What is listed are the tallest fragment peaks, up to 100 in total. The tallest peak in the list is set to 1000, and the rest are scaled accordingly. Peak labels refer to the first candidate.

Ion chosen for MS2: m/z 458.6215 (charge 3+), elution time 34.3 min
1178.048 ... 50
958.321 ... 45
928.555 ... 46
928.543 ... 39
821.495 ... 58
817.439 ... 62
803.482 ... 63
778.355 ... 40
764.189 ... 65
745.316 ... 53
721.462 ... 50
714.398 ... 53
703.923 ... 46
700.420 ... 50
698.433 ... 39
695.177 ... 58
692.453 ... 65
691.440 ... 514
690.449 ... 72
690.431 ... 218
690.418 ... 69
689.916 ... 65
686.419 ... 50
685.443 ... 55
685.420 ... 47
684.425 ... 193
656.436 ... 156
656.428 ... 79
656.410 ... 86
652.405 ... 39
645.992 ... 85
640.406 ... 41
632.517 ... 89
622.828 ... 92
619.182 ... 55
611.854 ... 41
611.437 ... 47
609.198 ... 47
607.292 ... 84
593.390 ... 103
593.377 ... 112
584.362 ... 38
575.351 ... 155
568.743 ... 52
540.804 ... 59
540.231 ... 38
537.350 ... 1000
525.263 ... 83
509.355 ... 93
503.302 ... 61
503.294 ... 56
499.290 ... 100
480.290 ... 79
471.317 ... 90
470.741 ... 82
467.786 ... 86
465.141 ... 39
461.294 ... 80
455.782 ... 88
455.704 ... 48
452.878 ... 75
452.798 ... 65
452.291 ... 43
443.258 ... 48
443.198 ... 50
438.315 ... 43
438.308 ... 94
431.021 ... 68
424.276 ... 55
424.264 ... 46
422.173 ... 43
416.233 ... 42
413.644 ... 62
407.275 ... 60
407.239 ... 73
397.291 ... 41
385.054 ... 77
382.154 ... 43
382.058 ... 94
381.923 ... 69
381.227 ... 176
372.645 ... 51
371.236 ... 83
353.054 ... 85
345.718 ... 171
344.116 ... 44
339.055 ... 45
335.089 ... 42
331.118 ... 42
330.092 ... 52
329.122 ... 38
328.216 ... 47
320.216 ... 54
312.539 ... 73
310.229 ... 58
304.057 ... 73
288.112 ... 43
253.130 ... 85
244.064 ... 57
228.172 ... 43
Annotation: 253.130 -> y2 | 381.227 -> y3 | 480.290 -> y4 | 593.377 -> y5 | 690.431 -> y6 | 345.718 -> y6(2+) | 424.264 -> b4 | 537.350 -> b5 | 684.425 -> b6 | 407.239 -> b4-NH3 | 509.355 -> a5 | 656.428 -> a6 | 438.308 -> internal-PLVK
Suggested sequence: RGLPLFPLVKPH
Reliability: confident, 99%
Theoretical neutral mass: 1372.8343 Da
Precursor mass error: +6.1 ppm
Share of listed intensity explained: 30%
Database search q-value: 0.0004
Precursor neutral mass: 1372.843 Da
Order not fixed by the main ion series: R1-P4, P11-H12

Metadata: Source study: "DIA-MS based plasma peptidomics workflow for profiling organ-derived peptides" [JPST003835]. Species sampled: Mus musculus. No enzymatic digestion preceded the measurement of these peptides. The experiment used timsTOF HT as its mass spectrometer.